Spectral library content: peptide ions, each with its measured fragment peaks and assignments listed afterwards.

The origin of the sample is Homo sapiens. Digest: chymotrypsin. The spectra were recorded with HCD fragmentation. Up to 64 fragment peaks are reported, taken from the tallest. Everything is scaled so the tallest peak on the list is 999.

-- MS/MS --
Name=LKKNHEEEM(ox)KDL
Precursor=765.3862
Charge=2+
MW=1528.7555
Peak m/z	Rel. Int.	assignment
129.102	440
178.311	33
178.318	31
212.139	28
242.187	118	b2
257.198	25	internal KK
276.138	44	internal M(ox)K
370.282	32	b3
375.225	137	y3
446.299	65
458.262	34	y4-CH4SO
472.787	35
484.326	71	b4
522.261	79	y4
546.279	40
578.278	76	b9^2
579.250	47
593.389	26	a5
601.322	31
601.815	33
604.332	54
610.327	253
612.798	68	y10-CH4SO^2
621.385	92	b5
633.321	45	b10-H2O^2
633.816	53	b10-NH3^2
635.792	28	y10-H2O^2
642.326	387	b10^2
643.298	36
644.797	157	y10^2
651.303	33	y5
658.835	117
667.841	314
676.846	107	y11-CH4SO^2
682.325	42
690.835	200	b11-H2O^2
699.840	555	b11^2
701.396	102
708.845	292	y11^2
715.872	28
724.382	138
724.878	152
733.388	999	parent-CH4SO^2
742.385	41
747.870	57
750.428	116	b6
756.382	267	parent-H2O^2
756.878	324	parent-NH3^2
780.346	54	y6
850.373	27
879.471	111	b7
909.390	57	y7
914.369	26
919.505	31
982.450	36	y8-CH4SO
1008.514	161	b8
1042.466	33
1046.449	98	y8
1091.551	74	b9-CH4SO
1096.494	58	y9-CH4SO
1155.550	105	b9
1160.493	107	y9
1224.589	76	y10-CH4SO
1288.588	116	y10
P(correct): 99%

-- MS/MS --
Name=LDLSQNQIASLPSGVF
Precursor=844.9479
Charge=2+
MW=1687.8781
Peak m/z	Rel. Int.	assignment
157.098	62	internal GV
166.087	117	y1
167.082	39	internal PS-H2O
178.314	80
185.093	97	internal PS
201.124	35	a2
224.104	263	internal PSG-H2O
229.119	37	b2
242.114	248	internal PSG
243.109	44	internal QN
244.130	45	internal SGV
265.155	52	y2
276.135	82
277.119	62
294.146	51
313.188	457	internal QIA
314.154	81
341.183	508	internal PSGV
356.194	41	internal NQI
359.194	58
411.226	41	b4-H2O
426.273	33
454.268	44
458.201	45	internal SQNQ
488.252	43	y5-H2O
506.263	999	y5
523.289	56
526.774	34
528.251	103
541.300	37
554.259	34
557.295	37	b5
571.285	73
594.326	55
612.338	65
619.347	130	y6
627.319	51
642.322	40
671.338	48	b6
684.369	32
686.313	36
688.365	33	y7-H2O
764.360	33
771.318	35
777.417	36	y8
781.386	47	b7-H2O
782.371	99	b7-NH3
799.397	178	b7
853.410	33
867.460	34
870.435	46
894.470	49	b8-H2O
895.457	78	b8-NH3
912.481	146	b8
966.494	52	b9-NH3
981.502	46
983.518	85	b9
1035.517	43
1052.539	199	b10-H2O
1070.550	110	b10
1094.586	38
1148.601	81
1165.624	141	b11-H2O
1183.634	115	b11
P(correct): 99%

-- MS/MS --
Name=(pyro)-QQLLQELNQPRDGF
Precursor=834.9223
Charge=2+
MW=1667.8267
Peak m/z	Rel. Int.	assignment
166.087	37	y1
178.311	16
178.318	19
182.081	15
199.181	22	internal LL-CO
212.103	15	a2
215.139	15	internal EL-CO
227.103	14
227.176	29	internal LL
228.135	14	internal LN
240.098	143	b2
241.082	18
242.150	68	internal QL
243.134	16	internal EL
254.162	18	internal PR
258.109	129	internal QE
283.130	26
325.188	160	a3
342.131	17
353.183	768	b3
354.167	33
355.235	50	internal QLL
371.194	104	internal LQE
438.273	103	a4
466.268	296	b4
467.227	14
483.294	28	internal QLLQ
484.278	31	internal LLQE
485.237	36	internal QELN
494.237	39	y4
573.280	14	y5-H2O
574.264	32	y5-NH3
584.776	14
591.290	999	y5
591.367	18
594.326	101	b5
596.269	32
613.296	20
648.389	21
701.338	31	y6-H2O
702.323	44	y6-NH3
719.349	190	y6
723.369	301	b6
790.357	14
808.375	17
816.366	41	y7-NH3
844.361	20
910.965	21
929.451	30	y8-NH3
943.496	27
946.476	362	y8
1042.564	18
1057.508	48	y9-H2O
1058.498	63	y9-NH3
1061.530	25	b9-NH3
1075.520	477	y9
1078.555	115	b9
1168.548	24
1169.534	24
1185.570	42	y10-H2O
1186.554	147	y10-NH3
1203.578	330	y10
1316.663	55	y11
1331.709	17	b11
P(correct): 99%

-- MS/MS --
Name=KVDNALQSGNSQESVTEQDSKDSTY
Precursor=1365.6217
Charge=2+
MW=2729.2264
Peak m/z	Rel. Int.	assignment
301.115	60	internal DNA
331.163	50	internal DSK
343.199	194	b3
414.200	68	internal DNAL
440.216	68	b4-NH3
457.242	48	b4
511.253	101	b5-NH3
519.243	54
528.280	117	b5
613.285	199	y5
613.369	74	a6
624.338	102	b6-NH3
634.270	53
641.364	257	b6
682.307	50	y6-H2O
700.318	993	y6
704.339	109
752.398	90	b7-NH3
769.423	342	b7
815.345	553	y7
856.456	177	b8
891.373	47
913.478	70	b9
925.393	71	y8-H2O
926.379	197	y8-NH3
942.971	46
943.404	202	y8
1027.521	149	b10
1054.437	66	y9-H2O
1072.447	228	y9
1114.552	85	b11
1155.487	59	y10-H2O
1172.043	53	b22-H2O^2
1172.541	108	b22-NH3^2
1173.496	556	y10
1181.049	353	b22^2
1224.569	92	b23^2
1242.613	131	b12
1257.575	61
1266.084	104	b24-H2O^2
1272.565	114	y11
1275.089	127	b24^2
1339.107	44
1347.616	99
1348.114	217
1354.634	48	b13-NH3
1356.622	398	parent-H2O^2
1357.120	999	parent-NH3^2
1359.597	245	y12
1371.656	207	b13
1458.688	90	b14
1488.640	119	y13
1539.746	84	b15-H2O
1540.740	101	b15-NH3
1557.756	342	b15
1616.699	45	y14
1658.806	113	b16
1703.731	100	y15
1787.848	168	b17
1817.777	43	y16
1874.796	109	y17
1898.889	45	b18-NH3
1915.908	177	b18
1961.830	200	y18
P(correct): 99%